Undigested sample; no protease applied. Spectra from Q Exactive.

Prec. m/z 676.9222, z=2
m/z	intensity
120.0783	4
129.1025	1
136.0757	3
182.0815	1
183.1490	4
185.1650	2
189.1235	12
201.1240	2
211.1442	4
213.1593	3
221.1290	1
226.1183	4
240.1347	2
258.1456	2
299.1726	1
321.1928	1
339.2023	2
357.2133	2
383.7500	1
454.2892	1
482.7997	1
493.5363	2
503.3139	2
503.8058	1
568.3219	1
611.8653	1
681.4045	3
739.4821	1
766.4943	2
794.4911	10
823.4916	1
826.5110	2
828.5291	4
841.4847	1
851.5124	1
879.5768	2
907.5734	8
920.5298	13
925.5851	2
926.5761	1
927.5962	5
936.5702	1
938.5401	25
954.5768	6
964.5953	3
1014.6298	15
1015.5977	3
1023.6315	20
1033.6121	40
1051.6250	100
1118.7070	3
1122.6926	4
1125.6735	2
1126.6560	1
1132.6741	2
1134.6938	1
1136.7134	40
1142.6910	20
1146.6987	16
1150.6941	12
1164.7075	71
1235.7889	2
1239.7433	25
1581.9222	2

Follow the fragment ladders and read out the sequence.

Neutral mass 1351.830 Da (precursor m/z 676.9222, 2+).

The y-ion series, read from the C-terminus, with a start of 19.018 (water plus a proton):
y2 189.1235: +170.1057 = a mass that would fit A + V, or G + L/I
y 828.5291: +639.4056 = an unread stretch
y 927.5962: +99.0671 = V
y 1014.6298: +87.0336 = S
y 1142.6910: +128.0612 = Q
y 1239.7433: +97.0523 = P
MH+ exceeds the last y ion by 113.09, corresponding to L/I

b ions: N-terminus first, starting mass one proton (1.007):
b2 211.1442: +210.1369 = a mass that would fit L/I + P
b3 339.2023: +128.0581 = Q
b 681.4045: +342.2022 = an unread stretch
b 794.4911: +113.0866 = L/I
b 907.5734: +113.0823 = L/I
b 964.5953: +57.0219 = G
b 1051.6250: +87.0297 = S
b 1164.7075: +113.0825 = L/I
Remaining mass between the last b ion and MH+ - H2O: 170.12 = a mass that would fit A + V, or G + L/I

Given the precursor mass, the b ion at 681.4045 and the y ion at 828.5291 break bonds that are 156.09 apart: R

Combined: LPQSVRLLGSL<gap 170.1057>. These steps give only the mass of each gap. L stands for leucine or isoleucine, which have the same mass.

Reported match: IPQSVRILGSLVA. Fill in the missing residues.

VA accounts for the 170.1057 gap (calc. 170.106).
The whole peptide comes to 1351.819 Da, against 1351.830 measured.

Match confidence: 0.99
Annotation: 183.1490 [a_2]; 185.1650 [internal LV-CO]; 189.1235 [y_2]; 201.1240 [internal SL]; 211.1442 [b_2]; 213.1593 [internal LV]; 226.1183 [internal PQ]; 240.1347 [internal LGS-H2O]; 258.1456 [internal LGS]; 321.1928 [b_3-H2O]; 339.2023 [b_3]; 357.2133 [internal GSLV]; 454.2892 [b_8++]; 482.7997 [b_9++]; 568.3219 [internal PQSVR]; 611.8653 [y_12-NH3++]; 681.4045 [b_6]; 766.4943 [a_7]; 794.4911 [b_7]; 828.5291 [y_8]; 879.5768 [a_8]; 907.5734 [b_8]; 927.5962 [y_9]; 964.5953 [b_9]; 1014.6298 [y_10]; 1023.6315 [a_10]; 1033.6121 [b_10-H2O]; 1051.6250 [b_10]; 1136.7134 [a_11]; 1142.6910 [y_11]; 1146.6987 [b_11-H2O]; 1164.7075 [b_11]; 1239.7433 [y_12]